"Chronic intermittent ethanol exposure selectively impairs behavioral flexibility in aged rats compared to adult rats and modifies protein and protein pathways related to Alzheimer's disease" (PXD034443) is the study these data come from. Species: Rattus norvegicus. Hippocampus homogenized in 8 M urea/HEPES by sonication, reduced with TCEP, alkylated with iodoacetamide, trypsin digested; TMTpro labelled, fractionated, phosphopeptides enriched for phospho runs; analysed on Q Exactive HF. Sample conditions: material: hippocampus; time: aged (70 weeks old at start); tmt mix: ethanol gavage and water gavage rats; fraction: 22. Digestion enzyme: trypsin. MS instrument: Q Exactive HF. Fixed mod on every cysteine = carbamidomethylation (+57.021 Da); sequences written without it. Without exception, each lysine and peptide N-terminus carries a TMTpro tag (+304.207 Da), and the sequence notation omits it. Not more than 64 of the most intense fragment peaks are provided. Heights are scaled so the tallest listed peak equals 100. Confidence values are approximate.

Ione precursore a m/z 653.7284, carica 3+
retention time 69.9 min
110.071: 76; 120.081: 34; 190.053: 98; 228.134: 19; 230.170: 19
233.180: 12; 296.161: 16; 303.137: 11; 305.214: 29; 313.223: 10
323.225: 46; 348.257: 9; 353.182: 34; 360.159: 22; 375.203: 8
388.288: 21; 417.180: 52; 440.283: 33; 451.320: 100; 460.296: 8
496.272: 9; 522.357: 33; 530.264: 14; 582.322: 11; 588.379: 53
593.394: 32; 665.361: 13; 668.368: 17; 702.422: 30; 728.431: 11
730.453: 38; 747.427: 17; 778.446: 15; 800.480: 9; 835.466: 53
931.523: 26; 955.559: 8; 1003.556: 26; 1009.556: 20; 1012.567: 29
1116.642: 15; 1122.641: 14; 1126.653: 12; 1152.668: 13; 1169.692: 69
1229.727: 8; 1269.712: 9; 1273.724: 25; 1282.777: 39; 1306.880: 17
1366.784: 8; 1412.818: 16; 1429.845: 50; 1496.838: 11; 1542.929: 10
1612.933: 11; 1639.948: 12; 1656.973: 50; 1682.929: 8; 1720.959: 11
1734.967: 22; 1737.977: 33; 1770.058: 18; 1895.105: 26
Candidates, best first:
#1 SLCLGPALIHAAK | 99%
Theoretical neutral mass: 1958.1632 Da; Error: +0.1 ppm; Explained intensity: 27%; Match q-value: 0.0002; Protein: Succinate dehydrogenase cytochrome b560 subunit, mitochondrial (Sdhc, F7FI92); Species: Rattus norvegicus; Measured neutral mass: 1958.163 Da; Stretches of unproven order: S1-C3, P6-A7
Peak labels: 110.071 -> H immonium | 305.214 -> tag ion | 451.320 -> y1 | 522.357 -> y2 | 593.394 -> y3 | 665.361 -> b3 | 730.453 -> y4 | 778.446 -> b4 | 835.466 -> b5 | 1003.556 -> b7 | 1116.642 -> b8 | 1229.727 -> b9 | 1366.784 -> b10